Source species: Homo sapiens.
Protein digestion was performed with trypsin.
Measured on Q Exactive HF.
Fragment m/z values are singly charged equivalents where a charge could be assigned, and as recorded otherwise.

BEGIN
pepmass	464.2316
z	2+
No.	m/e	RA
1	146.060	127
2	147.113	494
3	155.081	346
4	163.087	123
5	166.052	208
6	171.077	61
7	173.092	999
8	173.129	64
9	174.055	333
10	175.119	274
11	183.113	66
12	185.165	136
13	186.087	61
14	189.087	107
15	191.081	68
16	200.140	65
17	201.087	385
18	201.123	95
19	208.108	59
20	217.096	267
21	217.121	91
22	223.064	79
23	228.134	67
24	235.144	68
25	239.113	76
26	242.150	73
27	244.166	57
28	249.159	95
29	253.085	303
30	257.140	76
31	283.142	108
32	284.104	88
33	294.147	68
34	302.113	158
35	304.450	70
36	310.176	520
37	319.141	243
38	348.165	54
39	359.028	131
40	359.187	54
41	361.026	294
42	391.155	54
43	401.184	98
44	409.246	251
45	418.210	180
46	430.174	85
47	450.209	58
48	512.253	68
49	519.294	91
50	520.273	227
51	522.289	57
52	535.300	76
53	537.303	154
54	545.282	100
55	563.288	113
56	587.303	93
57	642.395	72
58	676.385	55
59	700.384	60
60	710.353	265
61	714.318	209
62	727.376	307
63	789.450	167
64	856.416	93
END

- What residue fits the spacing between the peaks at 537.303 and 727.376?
  The observed gap, 190.073, agrees with the residue mass of tryptophan (W) with oxidation to kynurenine, 190.074.

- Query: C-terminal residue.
  Lysine (K).

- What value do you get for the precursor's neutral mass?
  Using (m/z − 1.00728) × 2, the mass is 926.449 Da.

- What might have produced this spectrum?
  AEW[Trp->Kynurenin]QVYK 90%

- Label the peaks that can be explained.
  y1 +K at 147.11, y2 +Y at 310.18, y3 +V at 409.25, y4 +Q at 537.30, y5 +W[Trp->Kynurenin] at 727.38, y6 +E at 856.42, b2 +AE at 201.09, y4-18 at 519.29, y4-17 at 520.27, y5-17 at 710.35, a2 at 173.09, int(W[Trp->Kynurenin]QV) at 418.21

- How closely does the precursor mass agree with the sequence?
  Expected m/z 464.2322; deviation -1.2 ppm.

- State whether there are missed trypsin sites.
  It has none.